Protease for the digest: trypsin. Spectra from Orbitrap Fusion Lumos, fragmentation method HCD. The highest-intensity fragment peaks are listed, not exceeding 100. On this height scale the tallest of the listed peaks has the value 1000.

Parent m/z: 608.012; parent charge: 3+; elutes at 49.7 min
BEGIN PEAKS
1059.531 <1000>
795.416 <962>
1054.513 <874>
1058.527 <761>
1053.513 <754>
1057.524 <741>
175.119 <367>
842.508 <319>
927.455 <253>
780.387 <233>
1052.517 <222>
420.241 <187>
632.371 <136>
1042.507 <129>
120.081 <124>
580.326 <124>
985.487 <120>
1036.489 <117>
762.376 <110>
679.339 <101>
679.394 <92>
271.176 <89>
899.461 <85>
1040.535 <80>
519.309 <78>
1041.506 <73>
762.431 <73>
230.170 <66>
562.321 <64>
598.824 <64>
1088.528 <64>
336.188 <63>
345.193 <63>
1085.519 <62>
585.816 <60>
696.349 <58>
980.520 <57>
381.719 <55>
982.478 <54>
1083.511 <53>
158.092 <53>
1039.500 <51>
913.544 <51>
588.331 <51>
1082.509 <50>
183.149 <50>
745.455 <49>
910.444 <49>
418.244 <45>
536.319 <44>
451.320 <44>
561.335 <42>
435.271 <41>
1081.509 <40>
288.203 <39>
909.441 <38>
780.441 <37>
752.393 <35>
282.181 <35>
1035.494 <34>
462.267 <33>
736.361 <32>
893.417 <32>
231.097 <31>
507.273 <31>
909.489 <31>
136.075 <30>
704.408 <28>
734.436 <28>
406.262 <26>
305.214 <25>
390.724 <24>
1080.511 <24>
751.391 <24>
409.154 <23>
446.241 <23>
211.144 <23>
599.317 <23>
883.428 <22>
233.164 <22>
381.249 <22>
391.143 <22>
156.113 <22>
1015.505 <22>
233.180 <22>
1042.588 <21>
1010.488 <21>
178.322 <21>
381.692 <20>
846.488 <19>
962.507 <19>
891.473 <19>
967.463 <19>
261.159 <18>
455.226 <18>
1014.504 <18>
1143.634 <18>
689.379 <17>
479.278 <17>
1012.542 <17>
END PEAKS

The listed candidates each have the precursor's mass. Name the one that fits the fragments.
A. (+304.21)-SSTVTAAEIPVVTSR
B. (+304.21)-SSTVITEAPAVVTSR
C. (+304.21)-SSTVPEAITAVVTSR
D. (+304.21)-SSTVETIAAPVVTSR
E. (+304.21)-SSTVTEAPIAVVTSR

Option E, (+304.21)-SSTVTEAPIAVVTSR. Matched b and y ion counts: 9 for A, 8 for B, 9 for C, 9 for D and 15 for E.

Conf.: confident, 99%
Peak annotations: 158.092: y(1)-NH3; 175.119: y(1); 305.214: cleaved tag; 462.267: y(4); 479.278: b(2); 561.335: y(5); 562.321: b(3)-H2O; 580.326: b(3); 632.371: y(6); 679.394: b(4); 745.455: y(7); 762.431: b(5)-H2O; 780.441: b(5); 842.508: y(8); 891.473: b(6)-H2O; 909.489: b(6); 913.544: y(9); 962.507: b(7)-H2O; 980.520: b(7); 1042.588: y(10); 1143.634: y(11)
Probable co-eluting peptide: (+304.21)-DVC(+57.02)TFLR [z=2] - 288.203: y(2); 435.271: y(3); 519.309: b(2); 536.319: y(4); 679.339: b(3); 696.349: y(5); 780.387: b(4); 795.416: y(6); 927.455: b(5); 1040.535: b(6)